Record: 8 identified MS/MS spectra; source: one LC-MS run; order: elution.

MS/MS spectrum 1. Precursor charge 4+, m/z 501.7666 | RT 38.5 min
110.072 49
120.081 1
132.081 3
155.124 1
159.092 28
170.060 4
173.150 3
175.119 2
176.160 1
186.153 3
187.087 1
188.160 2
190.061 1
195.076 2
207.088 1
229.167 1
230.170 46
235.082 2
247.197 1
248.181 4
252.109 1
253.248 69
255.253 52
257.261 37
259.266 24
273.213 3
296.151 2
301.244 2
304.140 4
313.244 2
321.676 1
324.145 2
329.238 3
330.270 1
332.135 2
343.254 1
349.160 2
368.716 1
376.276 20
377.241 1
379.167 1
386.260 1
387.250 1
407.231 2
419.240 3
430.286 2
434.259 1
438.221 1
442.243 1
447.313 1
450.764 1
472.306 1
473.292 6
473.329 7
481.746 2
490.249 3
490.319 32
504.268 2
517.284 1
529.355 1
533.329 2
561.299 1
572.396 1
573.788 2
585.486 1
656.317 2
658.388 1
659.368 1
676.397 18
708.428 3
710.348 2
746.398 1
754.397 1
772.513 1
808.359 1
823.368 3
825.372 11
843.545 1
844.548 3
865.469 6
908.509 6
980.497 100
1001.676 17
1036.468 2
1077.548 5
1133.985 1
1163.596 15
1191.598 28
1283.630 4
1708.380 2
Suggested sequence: [+229.1629]-C[+45.9877]K[+229.1629]EDPNHWNK[+229.1629]
Confidence in the match: fairly confident
Fragment matches: imm(H) 110.07, imm(W) 159.09, intact tag 230.17, int. NH 252.11, int. HW-CO 296.15, int. HW 324.15, int. PNH 349.16, b2++ 368.72, y1 376.28, b1 379.17, y4++ 407.23, y2-H2O 472.31, y2-NH3 473.29, b4-H2O++ 481.75, y2 490.32, y6-NH3++ 504.27, b7-NH3++ 656.32, y3-H2O 658.39, y3-NH3 659.37, y3 676.40, a2 708.43, b3 865.47, b4 980.50, b5 1077.55, a6 1163.60, b6 1191.60

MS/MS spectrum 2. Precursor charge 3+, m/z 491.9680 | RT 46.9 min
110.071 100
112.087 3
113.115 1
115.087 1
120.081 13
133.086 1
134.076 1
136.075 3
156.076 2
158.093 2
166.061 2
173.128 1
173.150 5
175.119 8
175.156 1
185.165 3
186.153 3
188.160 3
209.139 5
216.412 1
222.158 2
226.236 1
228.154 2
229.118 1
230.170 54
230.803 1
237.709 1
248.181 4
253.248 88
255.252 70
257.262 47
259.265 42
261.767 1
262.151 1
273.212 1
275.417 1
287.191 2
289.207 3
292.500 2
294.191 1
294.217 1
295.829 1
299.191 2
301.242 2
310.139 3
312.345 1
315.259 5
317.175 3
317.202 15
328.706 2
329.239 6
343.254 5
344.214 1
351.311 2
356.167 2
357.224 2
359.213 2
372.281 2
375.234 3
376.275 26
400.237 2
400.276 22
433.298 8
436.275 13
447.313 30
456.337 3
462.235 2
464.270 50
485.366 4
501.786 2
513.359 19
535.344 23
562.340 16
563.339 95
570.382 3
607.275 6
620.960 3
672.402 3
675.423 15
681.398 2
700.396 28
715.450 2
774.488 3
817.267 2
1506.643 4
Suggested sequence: (+229.16)-SFVHVIDAK(+229.16)
Confidence in the match: confident
Modifications: a TMT 6/10/11-plex tag on the N-terminus and a TMT 6/10/11-plex tag on K9
Elemental formula: C63[13C]8H114N14[15N]2O17
Monoisotopic mass: 1472.8757 Da
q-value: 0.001
Order not fixed by the main ion series: none
Fragment matches: imm(H) 110.07, imm(F) 120.08, int. ID 229.12, intact tag 230.17, a1 289.21, b1 317.20, y1 376.28, b5++ 400.24, a2 436.28, y2 447.31, b2 464.27, a3 535.34, y3 562.34, b3 563.34, a4 672.40, y4 675.42, b4 700.40, y5 774.49

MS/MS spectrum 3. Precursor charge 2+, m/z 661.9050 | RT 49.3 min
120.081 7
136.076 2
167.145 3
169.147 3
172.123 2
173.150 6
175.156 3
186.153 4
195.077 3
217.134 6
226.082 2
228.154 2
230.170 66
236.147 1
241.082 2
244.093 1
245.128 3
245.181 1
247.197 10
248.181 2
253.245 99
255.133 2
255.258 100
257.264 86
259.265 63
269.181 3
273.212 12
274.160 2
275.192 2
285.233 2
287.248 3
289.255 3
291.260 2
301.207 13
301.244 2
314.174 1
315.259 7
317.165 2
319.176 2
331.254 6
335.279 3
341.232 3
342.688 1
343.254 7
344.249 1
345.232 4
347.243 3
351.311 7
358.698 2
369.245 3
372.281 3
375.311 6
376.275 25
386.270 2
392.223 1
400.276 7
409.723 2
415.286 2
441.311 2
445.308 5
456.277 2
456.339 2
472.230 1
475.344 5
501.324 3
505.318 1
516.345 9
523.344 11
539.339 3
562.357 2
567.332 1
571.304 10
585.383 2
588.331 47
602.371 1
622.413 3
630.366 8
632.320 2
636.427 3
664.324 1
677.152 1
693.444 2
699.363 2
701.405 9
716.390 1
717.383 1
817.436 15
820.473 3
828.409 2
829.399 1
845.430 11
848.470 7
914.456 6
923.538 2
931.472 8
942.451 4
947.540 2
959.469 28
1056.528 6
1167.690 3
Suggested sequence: (+229.16)-AVTEAFVK(+229.16)
Confidence in the match: fairly confident
Modifications: a TMT 6/10/11-plex tag on the N-terminus and a TMT 6/10/11-plex tag on K8
Elemental formula: C56[13C]8H105N11[15N]2O16
Monoisotopic mass: 1321.8011 Da
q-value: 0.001
From protein: GLC7-interacting protein 2 (KIW84_061702, A0A9D4W6E2)
Residues: 307-314
Order not fixed by the main ion series: none
Fragment matches: imm(F) 120.08, intact tag 230.17, a1 273.21, b1 301.21, a2 372.28, y1 376.28, b2 400.28, y2 475.34, b3 501.32, a4 602.37, y3 622.41, b4 630.37, y4 693.44, b5 701.41, a6 820.47, b6 848.47, y6 923.54, b7 947.54

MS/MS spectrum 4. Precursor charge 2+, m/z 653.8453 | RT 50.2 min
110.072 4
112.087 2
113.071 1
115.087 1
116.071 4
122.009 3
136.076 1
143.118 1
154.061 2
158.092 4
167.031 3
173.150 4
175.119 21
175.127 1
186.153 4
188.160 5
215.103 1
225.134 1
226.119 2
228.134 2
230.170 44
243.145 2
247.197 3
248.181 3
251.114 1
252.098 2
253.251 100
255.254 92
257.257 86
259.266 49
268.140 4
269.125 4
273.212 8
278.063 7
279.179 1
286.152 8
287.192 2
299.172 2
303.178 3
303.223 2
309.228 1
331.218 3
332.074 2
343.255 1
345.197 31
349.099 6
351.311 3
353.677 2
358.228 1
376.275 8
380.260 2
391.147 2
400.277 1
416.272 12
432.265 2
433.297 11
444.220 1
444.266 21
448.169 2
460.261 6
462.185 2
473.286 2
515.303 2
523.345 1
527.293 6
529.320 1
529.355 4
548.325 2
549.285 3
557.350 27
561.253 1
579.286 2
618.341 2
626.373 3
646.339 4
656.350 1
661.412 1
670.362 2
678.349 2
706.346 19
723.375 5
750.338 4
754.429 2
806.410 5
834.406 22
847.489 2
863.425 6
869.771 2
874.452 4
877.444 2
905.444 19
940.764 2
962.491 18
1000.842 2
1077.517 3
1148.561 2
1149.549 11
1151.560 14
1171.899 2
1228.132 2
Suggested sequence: [+229.1629]-DVIC[+45.9877]QAVQR
Confidence in the match: fairly confident
From protein: UspA domain-containing protein (KIW84_064127, A0A9D4WD51)
Residues: 107-115
Fragment matches: imm(R-NH3) 112.09, y1-NH3 158.09, y1 175.12, intact tag 230.17, y2-NH3 286.15, int. QAV 299.17, y2 303.18, b1 345.20, int. C[+45.9877]QA 349.10, int. IC[+45.9877]Q 391.15, a2 416.27, b2 444.27, int. C[+45.9877]QAV 448.17, int. IC[+45.9877]QA 462.19, y4 473.29, a3 529.36, b3 557.35, a4 678.35, b4 706.35, y6 750.34, a5 806.41, b5 834.41, y7 863.43, a6 877.44, b6 905.44, y8 962.49

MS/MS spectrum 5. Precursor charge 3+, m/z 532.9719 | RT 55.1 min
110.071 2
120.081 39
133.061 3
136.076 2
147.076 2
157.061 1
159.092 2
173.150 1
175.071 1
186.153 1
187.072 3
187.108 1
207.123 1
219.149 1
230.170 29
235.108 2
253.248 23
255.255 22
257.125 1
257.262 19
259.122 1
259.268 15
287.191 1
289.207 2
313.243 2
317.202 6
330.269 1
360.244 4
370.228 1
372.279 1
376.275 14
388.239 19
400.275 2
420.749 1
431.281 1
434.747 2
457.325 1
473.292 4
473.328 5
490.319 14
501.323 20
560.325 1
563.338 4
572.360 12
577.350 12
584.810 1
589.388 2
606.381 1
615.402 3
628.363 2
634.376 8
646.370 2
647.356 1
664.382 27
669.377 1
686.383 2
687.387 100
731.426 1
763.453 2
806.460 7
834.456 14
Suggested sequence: (+229.16)-SAIADFVSSNK(+229.16)
Confidence in the match: confident
Modifications: a TMT 6/10/11-plex tag on the N-terminus and a TMT 6/10/11-plex tag on K11
Elemental formula: C65[13C]8H119N15[15N]2O22
Monoisotopic mass: 1595.8925 Da
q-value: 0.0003
From protein: Protein disulfide-isomerase (KIW84_057702, A0A9D4X3V5)
Residues: 277-287
Order not fixed by the main ion series: none
Fragment matches: imm(F) 120.08, int. SS-CO 147.08, int. SS-H2O 157.06, int. SS 175.07, int. AD 187.07, int. VS 187.11, intact tag 230.17, a1 289.21, b1 317.20, a2 360.24, b2-H2O 370.23, y1 376.28, b2 388.24, y2-NH3 473.29, a3 473.33, y2 490.32, b3 501.32, y3-NH3 560.33, b4 572.36, y3 577.35, y4-H2O 646.37, y4-NH3 647.36, y4 664.38, b5-H2O 669.38, b5 687.39, y5 763.45, a6 806.46, b6 834.46

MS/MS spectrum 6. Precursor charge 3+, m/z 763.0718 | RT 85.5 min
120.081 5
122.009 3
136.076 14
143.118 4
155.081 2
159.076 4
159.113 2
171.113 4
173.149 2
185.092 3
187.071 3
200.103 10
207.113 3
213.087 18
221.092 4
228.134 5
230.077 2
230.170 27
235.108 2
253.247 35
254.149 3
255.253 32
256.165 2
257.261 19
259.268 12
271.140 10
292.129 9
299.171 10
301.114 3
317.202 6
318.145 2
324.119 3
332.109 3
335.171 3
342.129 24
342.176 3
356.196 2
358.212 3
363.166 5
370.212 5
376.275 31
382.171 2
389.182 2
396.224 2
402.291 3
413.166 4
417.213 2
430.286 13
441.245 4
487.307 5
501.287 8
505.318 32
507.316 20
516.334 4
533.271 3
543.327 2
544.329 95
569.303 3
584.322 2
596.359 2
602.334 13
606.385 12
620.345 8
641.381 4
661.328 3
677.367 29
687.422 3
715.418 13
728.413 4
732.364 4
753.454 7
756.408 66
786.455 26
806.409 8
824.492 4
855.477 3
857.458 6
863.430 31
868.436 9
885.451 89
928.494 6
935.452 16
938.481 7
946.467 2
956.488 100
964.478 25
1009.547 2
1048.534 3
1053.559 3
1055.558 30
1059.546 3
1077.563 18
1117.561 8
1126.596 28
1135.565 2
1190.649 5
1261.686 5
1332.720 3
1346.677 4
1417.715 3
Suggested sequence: [+229.1629]-GVDTIAC[+45.9877]ISVNDAFVMK[+229.1629]
Confidence in the match: fairly confident
From protein: Glutaredoxin-dependent peroxiredoxin (KIW84_031438, A0A9D5AXF8)
Residues: 123-139
Fragment matches: imm(F) 120.08, intact tag 230.17, int. NDA 301.11, y1 376.28, b3 501.29, y2 507.32, b4-H2O 584.32, b4 602.33, y3 606.39, a5 687.42, b5 715.42, y4 753.45, b6 786.46, y5 824.49, y14-NH3++ 885.45, b7 935.45, b8 1048.53, y7 1053.56, b9-H2O 1117.56, b9 1135.57
Another precursor seems to contribute: (+229.16)-SINPDEAVAYGAAVQAAILTGEGDEK(+229.16) [z=4] - b2 430.29, y2 505.32, b3 544.33, y3 620.35, b4 641.38, y4 677.37, b5 756.41, y5 806.41, y6 863.43, b7 956.49, y7 964.48, b8 1055.56, y8 1077.56, b9 1126.60, y9 1190.65, y10 1261.69, y11 1332.72, b11 1346.68, b12 1417.72

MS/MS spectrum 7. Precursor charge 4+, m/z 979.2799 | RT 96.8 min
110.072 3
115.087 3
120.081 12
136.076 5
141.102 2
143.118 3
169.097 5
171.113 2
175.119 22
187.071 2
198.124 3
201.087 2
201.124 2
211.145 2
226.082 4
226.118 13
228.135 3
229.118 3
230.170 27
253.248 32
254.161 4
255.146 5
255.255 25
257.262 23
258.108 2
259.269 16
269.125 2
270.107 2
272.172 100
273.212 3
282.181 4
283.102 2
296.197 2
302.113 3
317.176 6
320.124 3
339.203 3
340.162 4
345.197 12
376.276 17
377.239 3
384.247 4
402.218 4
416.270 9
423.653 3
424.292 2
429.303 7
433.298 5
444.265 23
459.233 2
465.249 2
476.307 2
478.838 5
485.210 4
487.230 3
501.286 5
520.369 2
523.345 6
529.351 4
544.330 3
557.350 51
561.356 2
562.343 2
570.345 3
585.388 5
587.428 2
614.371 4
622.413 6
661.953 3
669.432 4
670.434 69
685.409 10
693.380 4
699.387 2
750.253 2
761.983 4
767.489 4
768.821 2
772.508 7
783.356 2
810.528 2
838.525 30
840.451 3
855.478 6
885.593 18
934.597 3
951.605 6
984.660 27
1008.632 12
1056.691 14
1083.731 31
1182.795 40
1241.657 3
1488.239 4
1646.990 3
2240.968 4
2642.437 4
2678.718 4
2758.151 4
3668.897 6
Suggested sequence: (+229.16)-DVILPALGLNQGTEWDFGVFSGLEGVEK(+229.16)PDPR
Confidence in the match: fairly confident
Modifications: a TMT 6/10/11-plex tag on the N-terminus and a TMT 6/10/11-plex tag on K28
Elemental formula: C173[13C]8H279N41[15N]2O53
Monoisotopic mass: 3913.0667 Da
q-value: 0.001
From protein: Haloacid dehalogenase-like hydrolase domain-containing protein 3 (KIW84_014187, A0A9D5BM27)
Residues: 145-176
Order not fixed by the main ion series: L9-D30
Fragment matches: imm(F) 120.08, y1 175.12, intact tag 230.17, y2-H2O 254.16, y2-NH3 255.15, y2 272.17, int. LPA 282.18, int. DFG 320.12, int. PALG 339.20, b1 345.20, a2 416.27, b2 444.27, a3 529.35, b3 557.35, int. K(+229.16)PD 570.35, b4 670.43, int. EK(+229.16)PD 699.39, b5 767.49, a6 810.53, b6 838.53, b7 951.61, b8 1008.63

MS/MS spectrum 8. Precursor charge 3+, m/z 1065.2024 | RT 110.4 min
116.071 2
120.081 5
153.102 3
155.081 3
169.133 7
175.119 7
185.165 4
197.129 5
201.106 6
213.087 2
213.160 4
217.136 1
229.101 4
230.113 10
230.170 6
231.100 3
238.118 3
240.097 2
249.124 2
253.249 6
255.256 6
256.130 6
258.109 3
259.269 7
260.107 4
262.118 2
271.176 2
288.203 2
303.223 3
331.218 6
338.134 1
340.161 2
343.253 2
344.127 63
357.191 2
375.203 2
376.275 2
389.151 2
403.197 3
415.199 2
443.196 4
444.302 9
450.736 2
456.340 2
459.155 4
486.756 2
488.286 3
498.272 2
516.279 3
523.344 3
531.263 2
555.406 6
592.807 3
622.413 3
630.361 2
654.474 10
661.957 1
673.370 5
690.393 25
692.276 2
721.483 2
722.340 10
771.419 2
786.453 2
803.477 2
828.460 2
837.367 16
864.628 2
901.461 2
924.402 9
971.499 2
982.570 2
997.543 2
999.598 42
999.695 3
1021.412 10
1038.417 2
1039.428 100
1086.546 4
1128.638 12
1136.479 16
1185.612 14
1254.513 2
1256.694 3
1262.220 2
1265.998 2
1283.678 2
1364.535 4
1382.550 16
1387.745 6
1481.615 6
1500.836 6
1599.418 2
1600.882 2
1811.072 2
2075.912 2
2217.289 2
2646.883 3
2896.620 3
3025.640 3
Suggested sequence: [+229.1629]-TIC[+45.9877]EDSDPMDVLVLMQEPVLPGTFLR
Confidence in the match: fairly confident
From protein: inorganic diphosphatase (KIW84_024585, A0A9D4YKK0)
Residues: 95-120
Fragment matches: imm(F) 120.08, int. PG 155.08, int. PV-CO 169.13, y1 175.12, int. VL-CO 185.17, int. PV 197.13, int. PM-CO 201.11, int. DP 213.09, int. VL 213.16, int. PM 229.10, int. QE-CO 230.11, intact tag 230.17, int. PGT-H2O 238.12, int. QE-H2O 240.10, int. TF 249.12, int. PGT 256.13, int. QE 258.11, int. MQ 260.11, y2-NH3 271.18, y2 288.20, a1 303.22, b1 331.22, int. DPM 344.13, int. MQE 389.15, int. PGTF 403.20, int. PMDV 443.20, b2 444.30, int. DPMD 459.16, int. PGTFL 516.28, y6-NH3 673.37, y6 690.39, b4 722.34, y7-NH3 786.45, y7 803.48, b5 837.37, b6 924.40, y9-NH3 982.57, y9 999.60, b7-H2O 1021.41, b7 1039.43, y10 1128.64, b8 1136.48, y11 1256.69, b10-H2O 1364.54, b10 1382.55, y12 1387.75, b11 1481.62, y13 1500.84

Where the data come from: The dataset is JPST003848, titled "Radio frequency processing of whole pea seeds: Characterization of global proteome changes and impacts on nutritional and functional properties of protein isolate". The sample comes from Lathyrus oleraceus subsp. oleraceus. Yellow pea seeds were treated with radio frequency processing and the protein isolate was analysed by TMT-labelled global proteomics. Runs are fractions of two TMT plexes; the mixed conditions are labelled within each run. Sample conditions: material: seed protein isolate. Enzyme used for proteolysis: trypsin. What were the spectra measured on? Q Exactive.